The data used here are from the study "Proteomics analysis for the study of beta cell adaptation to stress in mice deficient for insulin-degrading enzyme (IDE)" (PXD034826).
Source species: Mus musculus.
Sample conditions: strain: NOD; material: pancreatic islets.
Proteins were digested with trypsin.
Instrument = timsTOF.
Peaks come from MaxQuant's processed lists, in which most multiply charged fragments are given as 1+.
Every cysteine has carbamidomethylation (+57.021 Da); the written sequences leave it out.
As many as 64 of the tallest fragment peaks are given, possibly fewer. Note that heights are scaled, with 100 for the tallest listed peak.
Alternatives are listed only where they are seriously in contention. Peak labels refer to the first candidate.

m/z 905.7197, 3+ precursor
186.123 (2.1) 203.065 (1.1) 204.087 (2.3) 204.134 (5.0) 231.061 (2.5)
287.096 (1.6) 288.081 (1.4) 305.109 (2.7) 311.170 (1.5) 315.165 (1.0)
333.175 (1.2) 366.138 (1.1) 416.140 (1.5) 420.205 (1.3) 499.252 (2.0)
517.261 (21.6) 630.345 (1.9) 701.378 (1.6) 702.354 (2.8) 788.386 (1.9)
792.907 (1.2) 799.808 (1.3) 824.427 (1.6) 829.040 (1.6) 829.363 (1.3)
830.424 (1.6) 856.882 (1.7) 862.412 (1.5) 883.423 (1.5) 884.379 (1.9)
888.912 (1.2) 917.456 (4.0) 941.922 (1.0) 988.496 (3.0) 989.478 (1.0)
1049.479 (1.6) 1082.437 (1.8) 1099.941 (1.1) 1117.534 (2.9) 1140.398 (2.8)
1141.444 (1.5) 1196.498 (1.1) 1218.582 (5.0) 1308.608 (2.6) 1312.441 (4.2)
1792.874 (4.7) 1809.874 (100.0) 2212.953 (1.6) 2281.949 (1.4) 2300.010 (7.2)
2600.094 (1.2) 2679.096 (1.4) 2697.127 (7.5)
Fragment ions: 204.134: y2; 333.175: y3; 420.205: y4; 517.261: y5; 630.345: y6; 701.378: y7; 830.424: y8; 917.456: y9; 988.496: y10; 1117.534: y11; 1218.582: y12; 702.354: y14(2+); 788.386: y16(2+); 856.882: y17(2+); 941.922: y19(2+); 1049.479: y21(2+); 2212.953: y22; 2300.010: y23; 2600.094: y26; 231.061: b2; 288.081: b3; 416.140: b4; 1140.398: b11; 1312.441: b13; 799.808: b16(2+); 1099.941: b22(2+); 186.123: y2-H2O; 315.165: y3-H2O; 499.252: y5-H2O; 203.065: a2
ID: DDGQSDSQAVDGDGKTEASEALPSEGK plus a sodium ion in place of a proton (+21.982 Da), site not determined
Certainty: 90%
Protein match: Chromogranin-A (Chga, P26339)
Precursor neutral mass: 2714.137 Da